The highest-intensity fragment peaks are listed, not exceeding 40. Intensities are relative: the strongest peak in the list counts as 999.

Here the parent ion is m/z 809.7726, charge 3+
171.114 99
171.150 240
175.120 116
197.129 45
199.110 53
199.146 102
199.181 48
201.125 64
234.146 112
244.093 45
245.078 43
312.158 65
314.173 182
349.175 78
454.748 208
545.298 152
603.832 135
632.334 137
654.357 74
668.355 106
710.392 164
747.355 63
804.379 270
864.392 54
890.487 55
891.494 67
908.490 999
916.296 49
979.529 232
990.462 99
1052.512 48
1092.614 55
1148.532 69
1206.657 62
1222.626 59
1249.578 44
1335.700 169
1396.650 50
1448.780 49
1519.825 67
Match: LGLTQLQHSLDELAPTGTYTIR
Match confidence: 0.90
Lower-ranked matches: none close
PTMs: none
Chemical formula: C107H175N29O35
Calculated mass: 2426.2805 Da
Precursor mass error: +6.4 ppm
Matched intensity: 55%
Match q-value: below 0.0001
Order not shown by the fragments: L1-G2, L3-D11, P15-T16, G17-I21
Peak labels: y8 at 908.49 | y9 at 979.53 | y8++ at 454.75 | b12 at 1335.70 | y6 at 710.39 | b11++ at 603.83 | y1 at 175.12 | b12++ at 668.36 | b2 at 171.11 | b14 at 1519.83 | internal SL at 201.13 | b11 at 1206.66 | y8-H2O at 890.49 | y10 at 1092.61 | internal PT at 199.11 | b13 at 1448.78 | internal DE at 245.08
Probable co-eluting peptide: VVDLSASFEGSQDQNYVFTGTWGDSPVDSK (4+, m/z 809.63): b2 at 199.15 | y2 at 234.15 | b3 at 314.17 | y3 at 349.18 | y5 at 545.30 | y6 at 632.33 | y7 at 747.36 | y8 at 804.38 | y9 at 990.46 | y11 at 1148.53 | y12 at 1249.58 | y13 at 1396.65

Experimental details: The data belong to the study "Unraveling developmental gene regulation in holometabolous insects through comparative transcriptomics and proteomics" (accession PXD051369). Source organism: Bombyx mori. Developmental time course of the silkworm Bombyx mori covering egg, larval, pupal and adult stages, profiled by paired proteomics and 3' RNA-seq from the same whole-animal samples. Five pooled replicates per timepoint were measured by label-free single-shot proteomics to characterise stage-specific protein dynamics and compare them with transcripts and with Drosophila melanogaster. Conditions of this sample: material: whole animal; time: egg, freshly laid (white); stage: egg. The digest was prepared with trypsin. Acquisition details: instrument Orbitrap Exploris 480, fragmentation HCD.